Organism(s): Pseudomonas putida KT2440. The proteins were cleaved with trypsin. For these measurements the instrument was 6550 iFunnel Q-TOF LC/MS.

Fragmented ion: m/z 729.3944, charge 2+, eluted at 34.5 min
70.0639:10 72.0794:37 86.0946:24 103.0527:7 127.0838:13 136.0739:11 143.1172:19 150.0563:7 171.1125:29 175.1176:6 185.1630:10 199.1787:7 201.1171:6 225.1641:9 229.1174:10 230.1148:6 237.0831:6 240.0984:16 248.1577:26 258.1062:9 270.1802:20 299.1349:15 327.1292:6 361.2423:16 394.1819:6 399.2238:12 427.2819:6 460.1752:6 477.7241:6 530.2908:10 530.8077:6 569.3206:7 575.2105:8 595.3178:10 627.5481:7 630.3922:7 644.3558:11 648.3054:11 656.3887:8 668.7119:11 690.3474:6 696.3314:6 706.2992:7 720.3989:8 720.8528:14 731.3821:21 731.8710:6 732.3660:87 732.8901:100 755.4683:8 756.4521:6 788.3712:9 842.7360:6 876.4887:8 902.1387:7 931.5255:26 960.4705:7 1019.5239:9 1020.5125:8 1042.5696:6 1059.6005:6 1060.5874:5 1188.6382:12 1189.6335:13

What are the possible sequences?
GLVEQGDWVILTK, high, 99%

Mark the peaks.
72.08,immonium V
86.09,immonium L/I
143.12,a_2
171.11,b_2
248.16,y_2
270.18,b_3
361.24,y_3
399.22,b_4
530.29,y_9^2+
644.36,y_11^2+
720.40,precursor-H2O^2+
931.53,y_8
1042.57,y_9-NH3
1059.60,y_9
1188.64,y_10
1189.63,y_10 iso1

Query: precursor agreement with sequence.
The m/z calculates to 729.4036, so the error is -12.6 ppm.

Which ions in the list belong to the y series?
y2, y3, y8, y9, y10 and y11.

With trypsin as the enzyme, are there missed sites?
No site was missed.